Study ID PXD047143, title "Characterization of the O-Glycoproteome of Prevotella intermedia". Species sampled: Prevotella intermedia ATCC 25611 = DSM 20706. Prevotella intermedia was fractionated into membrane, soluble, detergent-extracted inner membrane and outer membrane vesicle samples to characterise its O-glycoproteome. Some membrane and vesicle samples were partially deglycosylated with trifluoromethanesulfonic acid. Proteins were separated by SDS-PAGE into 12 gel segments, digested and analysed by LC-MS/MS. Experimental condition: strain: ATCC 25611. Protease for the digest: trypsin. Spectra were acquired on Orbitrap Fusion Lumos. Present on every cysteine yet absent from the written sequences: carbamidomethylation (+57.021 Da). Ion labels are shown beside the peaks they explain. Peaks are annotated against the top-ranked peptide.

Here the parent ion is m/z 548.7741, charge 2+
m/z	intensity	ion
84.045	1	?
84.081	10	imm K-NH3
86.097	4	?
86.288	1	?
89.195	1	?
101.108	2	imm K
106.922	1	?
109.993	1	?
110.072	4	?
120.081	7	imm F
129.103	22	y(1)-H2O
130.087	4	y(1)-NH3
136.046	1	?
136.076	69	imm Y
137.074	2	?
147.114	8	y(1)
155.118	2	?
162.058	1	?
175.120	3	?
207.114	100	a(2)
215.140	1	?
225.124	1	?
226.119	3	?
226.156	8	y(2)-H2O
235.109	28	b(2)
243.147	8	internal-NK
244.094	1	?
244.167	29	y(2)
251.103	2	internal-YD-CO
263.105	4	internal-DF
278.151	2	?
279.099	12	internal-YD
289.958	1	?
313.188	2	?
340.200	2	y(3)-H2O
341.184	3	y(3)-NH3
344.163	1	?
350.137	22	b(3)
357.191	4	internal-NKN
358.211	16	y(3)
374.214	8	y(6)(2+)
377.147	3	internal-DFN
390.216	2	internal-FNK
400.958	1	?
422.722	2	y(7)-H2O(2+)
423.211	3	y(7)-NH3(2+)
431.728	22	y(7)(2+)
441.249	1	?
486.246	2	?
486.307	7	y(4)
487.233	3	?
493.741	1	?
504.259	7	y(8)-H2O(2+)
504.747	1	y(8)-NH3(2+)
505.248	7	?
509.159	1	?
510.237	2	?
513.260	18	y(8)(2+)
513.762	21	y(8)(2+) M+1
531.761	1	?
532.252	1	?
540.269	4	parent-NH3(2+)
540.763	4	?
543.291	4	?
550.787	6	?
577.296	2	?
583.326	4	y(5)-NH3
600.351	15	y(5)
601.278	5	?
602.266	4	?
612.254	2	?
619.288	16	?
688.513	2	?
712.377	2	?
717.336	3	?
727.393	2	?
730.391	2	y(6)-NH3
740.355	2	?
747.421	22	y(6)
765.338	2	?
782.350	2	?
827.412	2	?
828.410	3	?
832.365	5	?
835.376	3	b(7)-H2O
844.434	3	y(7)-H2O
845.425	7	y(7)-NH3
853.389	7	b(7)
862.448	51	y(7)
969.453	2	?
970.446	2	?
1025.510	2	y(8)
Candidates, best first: {"AYDFNKNPK": "secure, 99%"}
Modifications: none
Molecular formula: C50H73N13O15
Precursor mass error: -1.1 ppm
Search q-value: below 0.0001
Order not shown by the fragments: none